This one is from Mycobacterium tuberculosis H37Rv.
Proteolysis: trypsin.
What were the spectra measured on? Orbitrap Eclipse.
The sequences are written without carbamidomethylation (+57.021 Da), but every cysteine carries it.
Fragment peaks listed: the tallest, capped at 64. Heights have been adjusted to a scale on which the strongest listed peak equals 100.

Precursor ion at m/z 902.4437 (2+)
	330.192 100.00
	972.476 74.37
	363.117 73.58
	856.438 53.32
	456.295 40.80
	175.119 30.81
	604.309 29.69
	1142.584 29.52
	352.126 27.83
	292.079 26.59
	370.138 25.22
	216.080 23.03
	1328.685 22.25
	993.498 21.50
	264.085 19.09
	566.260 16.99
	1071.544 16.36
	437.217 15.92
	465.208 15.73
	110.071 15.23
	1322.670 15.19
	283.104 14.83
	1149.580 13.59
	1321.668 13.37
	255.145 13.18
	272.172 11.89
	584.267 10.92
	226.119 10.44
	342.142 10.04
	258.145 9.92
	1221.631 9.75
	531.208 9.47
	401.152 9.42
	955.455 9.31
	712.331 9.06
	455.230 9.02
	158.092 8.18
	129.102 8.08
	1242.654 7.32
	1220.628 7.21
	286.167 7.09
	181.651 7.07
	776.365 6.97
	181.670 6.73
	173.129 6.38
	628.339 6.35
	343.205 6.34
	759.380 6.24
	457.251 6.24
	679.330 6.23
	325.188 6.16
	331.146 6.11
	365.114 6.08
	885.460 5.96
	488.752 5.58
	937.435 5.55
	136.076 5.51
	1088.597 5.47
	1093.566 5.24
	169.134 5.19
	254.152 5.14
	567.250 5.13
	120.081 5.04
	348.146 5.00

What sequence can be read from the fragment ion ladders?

In neutral form, the 2+ precursor at m/z 902.4437 has a mass of 1802.873 Da.

Take water plus a proton (19.018) as the start and read the y series from the C-terminus:
y1 175.119: +156.101 = R
y2 272.172: +97.053 = P
y3 343.205: +71.033 = A
y4 456.295: +113.090 = L/I
y6 628.339: +172.044 = a gap that fits D + G (order open)
y7 759.380: +131.041 = M
y8 856.438: +97.058 = P
y9 993.498: +137.060 = H
y? 1149.580: +156.082 = a gap that fits R, or G + V (order open)
y? 1220.628: +71.048 = A
y? 1321.668: +101.040 = T
Step from the last y ion to MH+: 482.21 = an open gap

b series, N-terminal end first, starting from the mass of a proton (1.007):
b? 283.104: +282.097 = an open gap
b? 370.138: +87.034 = S
b? 584.267: +214.129 = a gap that fits L/I + T (order open)
b? 712.331: +128.064 = a gap that fits Q, or A + G (order open)

The complement of y 1321.668 lies 113.08 from b 370.138: L/I
The complement of y 1149.580 lies 57.02 from b 712.331: G
The complement of y 993.498 lies 99.06 from b 712.331: V

These singly charged ions give only part of the sequence: [282.097 Da]SLTAGVHPM[172.044 Da]LAPR. Mass does not tell L from I, so L stands for either.

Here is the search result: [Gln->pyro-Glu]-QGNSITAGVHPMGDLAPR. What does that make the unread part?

Gap 282.097 -> [Gln->pyro-Glu]-QGN (282.096)
Gap 172.044 -> GD (172.048)
The whole peptide comes to 1802.873 Da, against 1802.873 measured.

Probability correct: 99%
Annotated peaks: 856.438 y8, 456.295 y4, 175.119 y1, 352.126 b4-H2O, 370.138 b4, 993.498 y9, 566.260 b6-H2O, 465.208 b5-H2O, 110.071 imm. H, 1322.670 y13 M+1, 283.104 b3, 1149.580 y11, 1321.668 y13, 255.145 y2-NH3, 272.172 y2, 584.267 b6, 342.142 a4, 1221.631 y12 M+1, 401.152 internal PMGD, 712.331 b8, 158.092 y1-NH3, 1220.628 y12, 628.339 y6, 343.205 y3, 759.380 y7, 567.250 b6-NH3